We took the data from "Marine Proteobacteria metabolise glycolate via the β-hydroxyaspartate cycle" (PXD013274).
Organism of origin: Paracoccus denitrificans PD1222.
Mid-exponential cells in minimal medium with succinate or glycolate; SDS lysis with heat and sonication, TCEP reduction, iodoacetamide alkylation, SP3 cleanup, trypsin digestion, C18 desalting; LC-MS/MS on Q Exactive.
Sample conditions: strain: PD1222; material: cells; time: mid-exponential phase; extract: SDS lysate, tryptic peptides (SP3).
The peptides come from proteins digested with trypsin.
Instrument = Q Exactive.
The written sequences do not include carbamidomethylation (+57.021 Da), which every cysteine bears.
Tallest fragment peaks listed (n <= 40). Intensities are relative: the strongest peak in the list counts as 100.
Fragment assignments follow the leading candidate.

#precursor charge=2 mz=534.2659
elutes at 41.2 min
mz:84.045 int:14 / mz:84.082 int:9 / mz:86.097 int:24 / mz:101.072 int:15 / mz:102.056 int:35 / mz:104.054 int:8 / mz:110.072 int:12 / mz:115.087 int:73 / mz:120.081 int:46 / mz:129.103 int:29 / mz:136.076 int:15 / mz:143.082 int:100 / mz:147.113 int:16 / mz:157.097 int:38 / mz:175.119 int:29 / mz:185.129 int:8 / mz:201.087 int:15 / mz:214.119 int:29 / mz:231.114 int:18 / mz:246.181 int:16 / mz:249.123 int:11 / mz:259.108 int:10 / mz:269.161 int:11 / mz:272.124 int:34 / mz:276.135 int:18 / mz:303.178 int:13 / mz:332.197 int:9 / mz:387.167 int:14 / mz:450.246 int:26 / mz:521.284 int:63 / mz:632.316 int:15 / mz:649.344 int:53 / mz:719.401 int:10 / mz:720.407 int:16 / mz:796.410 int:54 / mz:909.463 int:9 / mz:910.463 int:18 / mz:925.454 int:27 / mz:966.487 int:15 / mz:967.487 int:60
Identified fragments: 175.119 (y1+ +R), 303.178 (y2+ +Q), 450.246 (y3+ +F), 521.284 (y4+ +A), 649.344 (y5+ +Q), 796.410 (y6+ +F), 925.454 (y7+ +E), 143.082 (b2+ +AA), 272.124 (b3+ +E), 632.316 (y5-NH3+), 115.087 (a2+), 201.087 (int AE), 276.135 (int FQ), 84.045 (Imm-E-H2O), 101.072 (Imm-Q), 102.056 (Imm-E), 120.081 (Imm-F)
Putative IDs: {"AAEFQAFQR": "99%"}
Calculated mass: 1066.5196 Da
Precursor mass error: -2.2 ppm
Share of listed intensity explained: 61%
Backbone bonds with an ion: 7 of 8
Protein match: DUF952 domain-containing protein (Pden_2883, A1B623)
Position in protein: 23-31
Order taken from the database: none